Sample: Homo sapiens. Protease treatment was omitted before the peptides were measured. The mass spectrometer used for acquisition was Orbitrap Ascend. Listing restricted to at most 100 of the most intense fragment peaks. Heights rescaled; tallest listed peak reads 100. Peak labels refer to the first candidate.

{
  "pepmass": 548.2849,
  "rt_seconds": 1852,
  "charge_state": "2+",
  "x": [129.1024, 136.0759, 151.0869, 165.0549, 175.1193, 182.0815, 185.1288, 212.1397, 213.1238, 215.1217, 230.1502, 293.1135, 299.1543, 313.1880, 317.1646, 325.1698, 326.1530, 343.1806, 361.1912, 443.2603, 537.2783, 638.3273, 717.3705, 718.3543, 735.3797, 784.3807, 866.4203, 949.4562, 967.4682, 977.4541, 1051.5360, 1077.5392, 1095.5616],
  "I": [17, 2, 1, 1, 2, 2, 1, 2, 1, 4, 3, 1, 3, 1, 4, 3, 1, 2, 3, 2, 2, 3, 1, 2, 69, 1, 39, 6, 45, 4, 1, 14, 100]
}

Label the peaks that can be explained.
m/z 175.1193: y1
m/z 537.2783: y4
m/z 638.3273: y5
m/z 735.3797: y6
m/z 866.4203: y7
m/z 967.4682: y8
m/z 230.1502: b2
m/z 361.1912: b3
m/z 717.3705: y6-18
m/z 718.3543: y6-17
m/z 949.4562: y8-18
m/z 212.1397: b2-18
m/z 213.1238: b2-17
m/z 343.1806: b3-18
m/z 1095.5616: precursor

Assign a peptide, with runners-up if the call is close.
KTMPTTFNR
Match confidence: confident

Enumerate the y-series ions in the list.
y1, y4, y5, y6, y7 and y8.